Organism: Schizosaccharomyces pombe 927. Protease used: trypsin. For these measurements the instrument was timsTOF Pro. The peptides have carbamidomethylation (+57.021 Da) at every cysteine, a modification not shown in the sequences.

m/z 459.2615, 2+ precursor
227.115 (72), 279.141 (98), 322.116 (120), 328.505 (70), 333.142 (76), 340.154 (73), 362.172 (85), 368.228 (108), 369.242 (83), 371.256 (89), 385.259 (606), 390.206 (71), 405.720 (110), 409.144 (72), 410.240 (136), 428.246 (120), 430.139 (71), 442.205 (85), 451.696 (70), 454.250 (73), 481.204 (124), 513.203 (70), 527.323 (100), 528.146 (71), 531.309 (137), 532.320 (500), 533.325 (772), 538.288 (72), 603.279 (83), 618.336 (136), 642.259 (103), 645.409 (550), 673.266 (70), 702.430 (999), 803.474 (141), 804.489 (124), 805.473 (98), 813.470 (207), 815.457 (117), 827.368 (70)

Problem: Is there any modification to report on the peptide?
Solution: No.

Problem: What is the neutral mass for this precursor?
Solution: Result 916.508 Da; calc: (m/z − 1.00728) × 2.

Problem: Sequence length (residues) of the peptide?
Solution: It has 8 residues.

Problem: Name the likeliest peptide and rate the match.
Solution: NTGLFPLR
Match confidence: 99%
Other possibilities: none

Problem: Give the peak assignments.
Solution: y3 = 385.26 | y4 = 532.32 | y5 = 645.41 | y6 = 702.43 | y7 = 803.47 | y3-NH3 = 368.23

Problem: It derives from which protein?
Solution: Nucleoporin nup184 (nup184, Q9P7M8), residues 1145 to 1152.